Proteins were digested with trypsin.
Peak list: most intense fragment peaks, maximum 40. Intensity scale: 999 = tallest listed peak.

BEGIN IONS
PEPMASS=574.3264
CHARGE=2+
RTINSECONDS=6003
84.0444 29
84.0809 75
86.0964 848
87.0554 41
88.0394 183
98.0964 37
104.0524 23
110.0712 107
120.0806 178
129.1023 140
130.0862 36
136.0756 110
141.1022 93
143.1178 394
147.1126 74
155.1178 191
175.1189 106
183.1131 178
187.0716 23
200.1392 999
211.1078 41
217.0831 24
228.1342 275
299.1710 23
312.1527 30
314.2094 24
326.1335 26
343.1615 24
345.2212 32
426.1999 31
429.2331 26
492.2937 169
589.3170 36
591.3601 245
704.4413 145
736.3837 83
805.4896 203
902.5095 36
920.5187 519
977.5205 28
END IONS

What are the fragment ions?
175.1189: y1, 345.2212: y3, 492.2937: y4, 591.3601: y5, 704.4413: y6, 805.4896: y7, 920.5187: y8, 228.1342: b2, 343.1615: b3, 902.5095: b8, 211.1078: b2-NH3, 326.1335: b3-NH3, 426.1999: b4-H2O, 87.0554: a1, 200.1392: a2, 217.0831: DT internal, 314.2094: TLV internal, 429.2331: DTLV internal, 86.0964: L/I immonium, 88.0394: D immonium, 120.0806: F immonium

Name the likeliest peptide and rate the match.
NIDTLVFVAR
Match probability: 0.99

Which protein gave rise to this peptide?
HAD-IA family hydrolase (HGK51_02910, A0ABD7CCS7, Helicobacter pylori), residues 275 to 284 (other genes whose proteins hold it: 34).

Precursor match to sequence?
Using the theoretical m/z of 574.3271, one obtains an error of -1.3 ppm.